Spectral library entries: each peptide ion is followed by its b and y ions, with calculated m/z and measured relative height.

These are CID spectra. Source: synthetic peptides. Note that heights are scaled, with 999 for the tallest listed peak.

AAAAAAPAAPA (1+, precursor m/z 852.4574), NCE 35
426.235 = 130 [y5]
427.230 = 60 [b6]
497.272 = 30 [y6]
524.283 = 50 [b7]
595.320 = 190 [b8]
666.357 = 999 [b9]
763.410 = 10 [b10]

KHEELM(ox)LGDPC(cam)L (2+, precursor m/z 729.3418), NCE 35
266.161 = 20 [b2]
292.133 = 80 [y2]
389.185 = 729 [y3]
395.204 = 10 [b3]
504.212 = 40 [y4]
524.246 = 30 [b4]
535.253 = 30 [b9²⁺]
561.234 = 50 [y5]
583.779 = 20 [b10²⁺]
637.330 = 70 [b5]
663.794 = 480 [b11²⁺]
665.294 = 110 [y11²⁺]
674.318 = 110 [y6]
784.366 = 90 [b6]
821.353 = 50 [y7]
897.450 = 180 [b7]
934.437 = 30 [y8]
954.471 = 70 [b8]
1063.480 = 20 [y9]
1069.498 = 999 [b9]
1166.551 = 20 [b10]
1192.522 = 20 [y10]

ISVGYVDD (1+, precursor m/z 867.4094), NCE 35
249.072 = 11 [y2]
348.140 = 54 [y3]
357.213 = 11 [b4]
511.203 = 118 [y4]
520.277 = 344 [b5]
568.225 = 204 [y5]
619.345 = 559 [b6]
667.293 = 999 [y6]
734.372 = 859 [b7]
754.325 = 129 [y7]

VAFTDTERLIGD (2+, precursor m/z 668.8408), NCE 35
191.066 = 20 [y2]
304.150 = 110 [y3]
318.181 = 30 [b3]
417.234 = 30 [y4]
419.229 = 30 [b4]
459.730 = 10 [y8²⁺]
460.727 = 200 [b8²⁺]
510.254 = 50 [y9²⁺]
517.269 = 809 [b9²⁺]
534.256 = 80 [b5]
573.336 = 100 [y5]
573.811 = 999 [b10²⁺]
583.788 = 230 [y10²⁺]
602.322 = 729 [b11²⁺]
619.307 = 80 [y11²⁺]
635.304 = 140 [b6]
702.378 = 60 [y6]
764.346 = 60 [b7]
803.426 = 120 [y7]
918.453 = 120 [y8]
920.447 = 160 [b8]
1019.500 = 130 [y9]
1033.531 = 939 [b9]
1146.615 = 290 [b10]
1166.569 = 80 [y10]
1237.606 = 10 [y11]

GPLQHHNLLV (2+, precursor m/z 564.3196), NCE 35
231.170 = 20 [y2]
392.696 = 20 [b7²⁺]
396.224 = 10 [b4]
449.238 = 270 [b8²⁺]
505.780 = 999 [b9²⁺]
533.283 = 20 [b5]
535.809 = 10 [y9²⁺]
595.356 = 10 [y5]
670.342 = 20 [b6]
732.415 = 20 [y6]
784.385 = 20 [b7]
897.469 = 50 [b8]

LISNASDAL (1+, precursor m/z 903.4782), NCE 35
428.250 = 30 [b4]
476.235 = 20 [y5]
499.287 = 150 [b5]
586.320 = 80 [b6]
590.278 = 90 [y6]
677.310 = 320 [y7]
701.346 = 529 [b7]
772.384 = 999 [b8]
790.394 = 30 [y8]

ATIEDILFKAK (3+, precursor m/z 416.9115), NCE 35
173.092 = 130 [b2]
247.160 = 10 [y4²⁺]
303.702 = 30 [y5²⁺]
360.244 = 230 [y6²⁺]
482.279 = 390 [y8²⁺]
493.313 = 90 [y4]
530.246 = 20 [b5]
538.821 = 999 [y9²⁺]
551.811 = 10 [b10²⁺]
589.345 = 200 [y10²⁺]
606.397 = 30 [y5]